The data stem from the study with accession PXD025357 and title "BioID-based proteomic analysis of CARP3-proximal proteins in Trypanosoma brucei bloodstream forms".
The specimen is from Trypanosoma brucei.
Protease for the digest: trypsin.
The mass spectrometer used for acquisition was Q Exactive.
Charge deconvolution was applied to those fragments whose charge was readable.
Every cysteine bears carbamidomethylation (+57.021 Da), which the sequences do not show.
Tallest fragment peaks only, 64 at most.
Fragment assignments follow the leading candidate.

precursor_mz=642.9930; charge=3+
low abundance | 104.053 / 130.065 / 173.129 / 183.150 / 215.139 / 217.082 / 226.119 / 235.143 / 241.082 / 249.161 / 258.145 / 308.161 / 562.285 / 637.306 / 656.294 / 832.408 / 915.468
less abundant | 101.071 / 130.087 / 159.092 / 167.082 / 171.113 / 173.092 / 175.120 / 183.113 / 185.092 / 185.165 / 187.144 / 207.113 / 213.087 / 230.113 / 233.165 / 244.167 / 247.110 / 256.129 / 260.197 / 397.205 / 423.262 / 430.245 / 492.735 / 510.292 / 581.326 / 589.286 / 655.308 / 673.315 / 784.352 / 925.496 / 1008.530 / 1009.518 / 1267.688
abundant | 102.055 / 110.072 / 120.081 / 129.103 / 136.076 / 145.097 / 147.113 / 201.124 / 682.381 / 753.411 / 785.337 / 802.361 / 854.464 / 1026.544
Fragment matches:
- a1, 101.071
- Imm-E, 102.055
- y1-H2O, 129.103
- y1-NH3, 130.087
- Imm-Y, 136.076
- TA-CO internal, 145.097
- y1, 147.113
- TA internal, 173.092
- VT-CO internal, 173.129
- VT-H2O internal, 183.113
- TL-CO internal, 187.144
- VT internal, 201.124
- b2-NH3, 213.087
- TL internal, 215.139
- b2, 230.113
- y2, 260.197
- y3, 423.262
- y4, 510.292
- y5, 581.326
- prec-NH3 3+, 637.306
- b6-H2O, 655.308
- b6-NH3, 656.294
- b6, 673.315
- y6, 682.381
- y7, 753.411
- b7-H2O, 784.352
- b7-NH3, 785.337
- b7, 802.361
- y8, 854.464
- y9, 925.496
- y10-H2O, 1008.530
- y10-NH3, 1009.518
- y10, 1026.544
Assignment: QTLS[+27.9949]SQEVTATATASYLK
Confidence: possible
Lower-ranked matches: QTLSS[+27.9949]QEVTATATASYLK (possible)
The doubt is over which residue is modified.
Species: Trypanosoma brucei
Measured neutral mass: 1925.957 Da